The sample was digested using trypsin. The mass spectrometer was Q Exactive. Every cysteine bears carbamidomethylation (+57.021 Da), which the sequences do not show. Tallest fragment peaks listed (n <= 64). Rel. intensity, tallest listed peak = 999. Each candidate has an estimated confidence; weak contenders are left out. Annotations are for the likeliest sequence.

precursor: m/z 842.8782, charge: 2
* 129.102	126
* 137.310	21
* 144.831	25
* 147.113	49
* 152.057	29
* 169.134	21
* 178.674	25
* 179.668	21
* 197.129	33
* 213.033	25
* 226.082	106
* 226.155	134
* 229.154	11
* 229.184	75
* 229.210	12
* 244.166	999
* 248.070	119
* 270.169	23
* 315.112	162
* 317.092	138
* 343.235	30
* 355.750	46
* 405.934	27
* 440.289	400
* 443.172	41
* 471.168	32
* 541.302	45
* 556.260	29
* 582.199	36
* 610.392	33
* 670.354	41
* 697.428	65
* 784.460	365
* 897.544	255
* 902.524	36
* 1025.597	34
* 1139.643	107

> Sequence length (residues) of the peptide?
The peptide is 15 residues long.

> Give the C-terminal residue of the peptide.
K (lysine).

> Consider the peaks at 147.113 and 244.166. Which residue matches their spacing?
It works out to 97.053, which fits proline (P) (residue mass 97.053).

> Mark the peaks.
129.102 = y1-H2O+, 147.113 = y1+, 169.134 = int PV-CO, 197.129 = int PV, 226.155 = y2-H2O+, 244.166 = y2+, 248.070 = b2+, 317.092 = b3-H3PO4+, 343.235 = y3+, 440.289 = y4+, 610.392 = y6+, 670.354 = y13-H3PO4++, 697.428 = y7+, 784.460 = y8+, 897.544 = y9+, 1025.597 = y10+, 1139.643 = y11+

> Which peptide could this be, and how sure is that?
SCS[+79.9663]MNQLSSGIPVPK
Assignment confidence: 99%

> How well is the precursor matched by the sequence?
By calculation the m/z is 842.8753, which means an error of +3.4 ppm.

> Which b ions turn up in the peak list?
b2.

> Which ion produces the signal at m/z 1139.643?
m/z 1139.643 is assigned as y11+, that is, the last 11 residues (NQLSSGIPVPK), charge 1+.